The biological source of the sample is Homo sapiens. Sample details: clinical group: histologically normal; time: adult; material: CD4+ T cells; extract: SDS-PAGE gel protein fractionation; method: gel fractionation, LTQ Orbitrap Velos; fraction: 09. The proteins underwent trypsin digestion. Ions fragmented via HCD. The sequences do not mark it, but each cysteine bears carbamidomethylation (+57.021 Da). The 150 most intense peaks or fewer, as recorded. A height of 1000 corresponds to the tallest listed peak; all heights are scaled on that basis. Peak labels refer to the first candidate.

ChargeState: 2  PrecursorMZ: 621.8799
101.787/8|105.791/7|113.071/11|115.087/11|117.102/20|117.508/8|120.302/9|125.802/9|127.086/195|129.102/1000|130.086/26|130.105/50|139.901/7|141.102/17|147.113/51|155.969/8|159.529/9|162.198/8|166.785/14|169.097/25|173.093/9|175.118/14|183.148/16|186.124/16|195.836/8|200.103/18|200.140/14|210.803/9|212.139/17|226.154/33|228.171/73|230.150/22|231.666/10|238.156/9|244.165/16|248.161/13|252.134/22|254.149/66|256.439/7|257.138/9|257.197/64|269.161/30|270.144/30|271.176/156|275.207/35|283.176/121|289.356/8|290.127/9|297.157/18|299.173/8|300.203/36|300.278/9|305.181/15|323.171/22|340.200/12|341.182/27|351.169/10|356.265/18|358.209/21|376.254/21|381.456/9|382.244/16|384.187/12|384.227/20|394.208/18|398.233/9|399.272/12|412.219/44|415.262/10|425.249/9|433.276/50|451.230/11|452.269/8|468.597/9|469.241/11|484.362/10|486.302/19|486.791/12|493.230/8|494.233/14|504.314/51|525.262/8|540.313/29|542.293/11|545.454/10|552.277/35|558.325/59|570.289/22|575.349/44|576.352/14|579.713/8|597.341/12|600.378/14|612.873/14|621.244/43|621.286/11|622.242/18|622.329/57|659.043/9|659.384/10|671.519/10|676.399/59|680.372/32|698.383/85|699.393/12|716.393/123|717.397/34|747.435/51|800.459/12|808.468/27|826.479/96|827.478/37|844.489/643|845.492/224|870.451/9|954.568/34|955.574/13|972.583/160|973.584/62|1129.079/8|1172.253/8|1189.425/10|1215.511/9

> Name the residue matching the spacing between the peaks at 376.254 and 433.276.
The gap is 57.022, which matches glycine (G), residue mass 57.021.

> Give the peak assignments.
115.087 is a1, 129.102 is y1-H2O, 130.086 is y1-NH3, 130.105 is y1-H2O 13C, 141.102 is int PA-CO, 147.113 is y1, 169.097 is int PA, 173.093 is int AT, 200.103 is int AAG, 212.139 is int TK-H2O, 226.154 is int KP, 230.150 is int TK, 252.134 is int PAT-H2O, 254.149 is b2-NH3, 257.197 is y2-H2O, 270.144 is int PAT, 271.176 is b2, 275.207 is y2, 341.182 is int PATA, 358.209 is int AGTK, 376.254 is y3, 382.244 is b3-NH3, 399.272 is b3, 412.219 is int PATAA, 415.262 is y4-H2O, 425.249 is b9-H2O^2, 433.276 is y4, 469.241 is int PATAAG, 486.302 is y5-H2O, 486.791 is y10^2, 504.314 is y5, 540.313 is b11-NH3^2, 558.325 is y6-NH3, 575.349 is y6, 576.352 is y6 13C, 612.873 is precursor-H2O^2, 676.399 is y7, 747.435 is y8, 826.479 is y9-H2O, 827.478 is y9-H2O 13C, 844.489 is y9, 845.492 is y9 13C, 954.568 is y10-H2O, 955.574 is y10-H2O 13C, 972.583 is y10, 973.584 is y10 13C

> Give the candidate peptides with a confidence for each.
[+43.0058]-VKKPATAAGTKK (very strong, 99%)